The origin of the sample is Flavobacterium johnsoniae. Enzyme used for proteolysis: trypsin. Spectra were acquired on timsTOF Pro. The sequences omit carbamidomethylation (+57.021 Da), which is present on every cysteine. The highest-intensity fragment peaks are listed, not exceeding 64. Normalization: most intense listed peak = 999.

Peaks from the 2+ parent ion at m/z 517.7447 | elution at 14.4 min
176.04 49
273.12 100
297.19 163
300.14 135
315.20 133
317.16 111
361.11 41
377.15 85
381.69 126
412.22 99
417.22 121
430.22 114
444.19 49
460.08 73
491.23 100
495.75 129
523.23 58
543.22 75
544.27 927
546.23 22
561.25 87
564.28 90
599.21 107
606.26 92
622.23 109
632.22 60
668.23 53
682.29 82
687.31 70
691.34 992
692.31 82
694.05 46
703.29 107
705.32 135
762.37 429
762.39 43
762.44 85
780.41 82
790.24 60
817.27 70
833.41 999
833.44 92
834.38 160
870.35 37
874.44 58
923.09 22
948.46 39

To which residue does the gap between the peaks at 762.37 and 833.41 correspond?
Measured gap 71.04 versus residue mass 71.04: a match to alanine (A).

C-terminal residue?
K, lysine.

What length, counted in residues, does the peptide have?
10 residues in total.

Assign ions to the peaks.
m/z 315.20: y3 +PAK
m/z 430.22: y4 +D
m/z 544.27: y5 +N
m/z 691.34: y6 +F
m/z 762.37: y7 +A
m/z 381.69: y7++
m/z 833.41: y8 +A
m/z 417.22: y8++
m/z 273.12: b3 +SNA
m/z 491.23: b5 +AF
m/z 297.19: y3-H2O
m/z 412.22: y4-H2O

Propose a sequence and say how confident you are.
SNAAFNDPAK, 0.90

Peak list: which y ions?
y3, y4, y5, y6, y7 and y8.

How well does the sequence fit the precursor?
The deviation from the calculated m/z of 517.7487 is -7.8 ppm.